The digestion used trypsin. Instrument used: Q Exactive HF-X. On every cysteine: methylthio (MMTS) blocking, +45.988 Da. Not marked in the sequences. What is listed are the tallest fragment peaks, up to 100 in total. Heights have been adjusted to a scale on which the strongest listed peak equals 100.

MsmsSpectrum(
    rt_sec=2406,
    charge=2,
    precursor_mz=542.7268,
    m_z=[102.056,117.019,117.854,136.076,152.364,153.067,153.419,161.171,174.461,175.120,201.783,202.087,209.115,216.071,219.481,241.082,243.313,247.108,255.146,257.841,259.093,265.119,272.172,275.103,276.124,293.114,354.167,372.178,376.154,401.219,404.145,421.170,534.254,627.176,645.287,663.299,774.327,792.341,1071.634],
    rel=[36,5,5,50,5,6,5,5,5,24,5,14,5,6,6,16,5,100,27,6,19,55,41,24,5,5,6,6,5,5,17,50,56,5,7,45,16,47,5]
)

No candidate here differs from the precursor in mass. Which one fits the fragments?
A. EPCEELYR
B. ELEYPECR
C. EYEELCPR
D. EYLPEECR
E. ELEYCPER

C.

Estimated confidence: very strong
What each peak is: a1 (102.056), Imm-Y (136.076), y1 (175.120), internal-EE-H2O (241.082), y2-NH3 (255.146), internal-EE (259.093), a2 (265.119), y2 (272.172), b2-H2O (275.103), b2 (293.114), internal-EEL-H2O (354.167), internal-EEL (372.178), b3-H2O (404.145), y3 (421.170), y4 (534.254), y5-H2O (645.287), y5 (663.299), y6-H2O (774.327), y6 (792.341)